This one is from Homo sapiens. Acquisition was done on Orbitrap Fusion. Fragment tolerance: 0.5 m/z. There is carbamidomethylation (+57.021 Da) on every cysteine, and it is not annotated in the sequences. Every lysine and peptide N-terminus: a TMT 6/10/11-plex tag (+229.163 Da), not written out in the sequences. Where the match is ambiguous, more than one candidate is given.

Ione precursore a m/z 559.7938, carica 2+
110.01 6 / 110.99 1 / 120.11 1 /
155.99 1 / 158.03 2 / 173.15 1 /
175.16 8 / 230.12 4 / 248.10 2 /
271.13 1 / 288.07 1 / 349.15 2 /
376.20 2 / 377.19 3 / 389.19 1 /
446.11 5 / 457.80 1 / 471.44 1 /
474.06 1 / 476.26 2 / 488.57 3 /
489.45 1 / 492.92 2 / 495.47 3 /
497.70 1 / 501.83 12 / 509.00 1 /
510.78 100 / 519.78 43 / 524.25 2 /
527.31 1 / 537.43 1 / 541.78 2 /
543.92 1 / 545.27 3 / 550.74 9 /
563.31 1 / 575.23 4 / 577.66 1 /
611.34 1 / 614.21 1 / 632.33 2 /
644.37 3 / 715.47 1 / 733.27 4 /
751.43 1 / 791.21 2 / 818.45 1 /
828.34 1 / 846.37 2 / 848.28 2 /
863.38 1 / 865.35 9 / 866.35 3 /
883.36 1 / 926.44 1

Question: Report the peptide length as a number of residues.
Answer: Its length is 7 residues.

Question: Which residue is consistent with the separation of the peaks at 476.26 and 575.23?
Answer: The interval measures 98.97 and matches valine (V), residue mass 99.07.

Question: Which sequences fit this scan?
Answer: FS[+79.9663]VSTLR
Probability: 0.95

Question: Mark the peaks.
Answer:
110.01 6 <none> / 110.99 1 <none> / 120.11 1 <none> /
155.99 1 <none> / 158.03 2 <y1-NH3> / 173.15 1 <none> /
175.16 8 <y1> / 230.12 4 <none> / 248.10 2 <none> /
271.13 1 <none> / 288.07 1 <none> / 349.15 2 <none> /
376.20 2 <none> / 377.19 3 <b1> / 389.19 1 <none> /
446.11 5 <b2-H3PO4> / 457.80 1 <none> / 471.44 1 <none> /
474.06 1 <none> / 476.26 2 <y4> / 488.57 3 <none> /
489.45 1 <none> / 492.92 2 <none> / 495.47 3 <none> /
497.70 1 <none> / 501.83 12 <none> / 509.00 1 <none> /
510.78 100 <prec-H3PO4^2> / 519.78 43 <none> / 524.25 2 <none> /
527.31 1 <none> / 537.43 1 <none> / 541.78 2 <none> /
543.92 1 <none> / 545.27 3 <b3-H3PO4> / 550.74 9 <prec-H2O^2> /
563.31 1 <none> / 575.23 4 <y5> / 577.66 1 <none> /
611.34 1 <none> / 614.21 1 <none> / 632.33 2 <b4-H3PO4> /
644.37 3 <y6-H3PO4> / 715.47 1 <none> / 733.27 4 <b5-H3PO4> /
751.43 1 <none> / 791.21 2 <none> / 818.45 1 <none> /
828.34 1 <none> / 846.37 2 <b6-H3PO4> / 848.28 2 <none> /
863.38 1 <none> / 865.35 9 <none> / 866.35 3 <none> /
883.36 1 <none> / 926.44 1 <none>

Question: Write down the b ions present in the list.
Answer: b1.